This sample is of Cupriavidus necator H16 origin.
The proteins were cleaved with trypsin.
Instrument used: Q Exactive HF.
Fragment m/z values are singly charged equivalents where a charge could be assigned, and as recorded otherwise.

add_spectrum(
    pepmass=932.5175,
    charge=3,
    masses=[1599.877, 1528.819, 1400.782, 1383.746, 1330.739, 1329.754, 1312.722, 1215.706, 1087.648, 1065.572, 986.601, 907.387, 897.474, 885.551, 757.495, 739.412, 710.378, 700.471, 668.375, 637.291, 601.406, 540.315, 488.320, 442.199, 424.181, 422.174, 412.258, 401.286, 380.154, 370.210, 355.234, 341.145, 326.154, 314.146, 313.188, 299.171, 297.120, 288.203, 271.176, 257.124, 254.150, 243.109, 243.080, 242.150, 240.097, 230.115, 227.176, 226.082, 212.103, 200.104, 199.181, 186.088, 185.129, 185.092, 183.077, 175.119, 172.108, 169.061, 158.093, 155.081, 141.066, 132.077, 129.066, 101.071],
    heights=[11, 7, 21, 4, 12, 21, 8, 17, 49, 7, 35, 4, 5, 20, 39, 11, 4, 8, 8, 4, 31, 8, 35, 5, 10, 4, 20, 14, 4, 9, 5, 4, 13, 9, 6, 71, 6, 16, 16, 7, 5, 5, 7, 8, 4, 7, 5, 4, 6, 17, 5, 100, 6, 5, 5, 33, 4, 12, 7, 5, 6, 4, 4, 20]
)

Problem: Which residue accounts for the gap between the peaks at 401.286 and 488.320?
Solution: The spacing of 87.034 matches serine (S), whose residue mass is 87.032.

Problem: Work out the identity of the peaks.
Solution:
101.07  imm. Q
129.07  int AG
158.09  a2
169.06  b2-NH3
172.11  int QA-CO
175.12  y1
185.13  int LA
186.09  b2
199.18  int IL-CO
200.10  int QA
212.10  int QT-H2O
227.18  int IL
230.12  int QT
242.15  int LQ
243.11  int NQ
257.12  int QQ
271.18  a3
288.20  y2
299.17  b3
313.19  int LAQ
314.15  int QAN
355.23  int ILQ
370.21  int LQQ
401.29  y3
412.26  b4
488.32  y4
540.32  b5
601.41  y5
668.38  b6
700.47  y6
739.41  b7
757.50  y7
885.55  y8
897.47  b9
986.60  y9
1065.57  b11-H2O
1087.65  y10
1215.71  y11
1312.72  y12-NH3
1329.75  y12
1383.75  y13-NH3
1400.78  y13
1599.88  y15

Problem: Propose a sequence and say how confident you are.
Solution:
* ANILQQAGTSVLAQANQTTQGVLSLLR: 0.99

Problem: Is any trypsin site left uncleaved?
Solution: None present.

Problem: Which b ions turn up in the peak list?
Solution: b2, b3, b4, b5, b6, b7 and b9.

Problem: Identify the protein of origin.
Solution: Flagellin (fliC, Q0JYN2), residues 409 to 435.